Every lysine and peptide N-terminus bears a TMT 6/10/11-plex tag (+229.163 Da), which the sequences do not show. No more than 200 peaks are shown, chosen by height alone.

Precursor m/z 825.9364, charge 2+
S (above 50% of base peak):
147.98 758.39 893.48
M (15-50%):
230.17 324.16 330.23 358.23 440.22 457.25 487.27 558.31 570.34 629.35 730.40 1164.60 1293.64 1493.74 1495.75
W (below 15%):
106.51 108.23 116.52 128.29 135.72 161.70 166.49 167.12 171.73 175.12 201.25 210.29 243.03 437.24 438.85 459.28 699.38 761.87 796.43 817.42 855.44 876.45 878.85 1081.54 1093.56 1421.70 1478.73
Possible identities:
#1 QEAAEPPELPGQR (high)
Modifications: only the fixed ones
Calculated mass: 1649.8576 Da
Mass error: +0.4 ppm
Bond coverage: 10 of 12
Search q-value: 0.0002
Observed mass: 1649.858 Da
Peaks accounted for: 175.12 y1 | 230.17 whole tag | 324.16 int EPP | 330.23 a1 | 358.23 b1 | 437.24 int PPEL | 440.22 y4-NH3 | 457.25 y4 | 459.28 a2 | 487.27 b2 | 558.31 b3 | 570.34 y5 | 629.35 b4 | 699.38 y6 | 730.40 a5 | 758.39 b5 | 796.43 y7 | 817.42 p-NH3(2+) | 855.44 b6 | 876.45 y8-NH3 | 893.48 y8 | 1081.54 b8 | 1093.56 y10 | 1164.60 y11 | 1293.64 y12

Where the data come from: The sample originates from Canis lupus familiaris. Recorded for this sample: strain: MDCK-II. The digest was prepared with trypsin. Note that the instrument was Orbitrap Fusion Lumos.